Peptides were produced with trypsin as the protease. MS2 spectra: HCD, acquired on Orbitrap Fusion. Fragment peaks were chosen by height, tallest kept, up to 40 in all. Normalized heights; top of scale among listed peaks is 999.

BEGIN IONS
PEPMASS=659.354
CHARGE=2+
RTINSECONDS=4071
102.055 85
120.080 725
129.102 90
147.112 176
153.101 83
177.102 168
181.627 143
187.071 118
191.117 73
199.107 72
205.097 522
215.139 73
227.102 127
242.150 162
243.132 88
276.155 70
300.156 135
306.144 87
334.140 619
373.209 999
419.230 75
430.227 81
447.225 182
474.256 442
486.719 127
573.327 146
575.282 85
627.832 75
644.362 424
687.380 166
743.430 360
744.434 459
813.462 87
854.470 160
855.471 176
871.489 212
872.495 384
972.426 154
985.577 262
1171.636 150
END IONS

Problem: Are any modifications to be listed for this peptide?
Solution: Nope.

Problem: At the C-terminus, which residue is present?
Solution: Lysine (K).

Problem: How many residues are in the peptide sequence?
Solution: 12 residues.

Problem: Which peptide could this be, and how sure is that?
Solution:
* FGELQVAVTPEK (99%)

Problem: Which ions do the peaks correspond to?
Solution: 373.209 [y3]; 120.080 [immonium F]; 334.140 [b3]; 205.097 [b2]; 474.256 [y4]; 644.362 [y6]; 743.430 [y7]; 871.489 [y8]; 447.225 [b4]; 147.112 [y1]; 177.102 [a2]; 242.150 [int(LQ)]; 854.470 [y8-17]; 573.327 [y5]; 300.156 [int(GEL)]; 227.102 [int(PE)]; 187.071 [int(GE)]; 129.102 [y1-18]; 243.132 [int(EL)]; 306.144 [a3]; 575.282 [b5]; 102.055 [immonium E]; 419.230 [a4]; 215.139 [int(EL-28)]; 199.107 [int(TP)]; 276.155 [y2]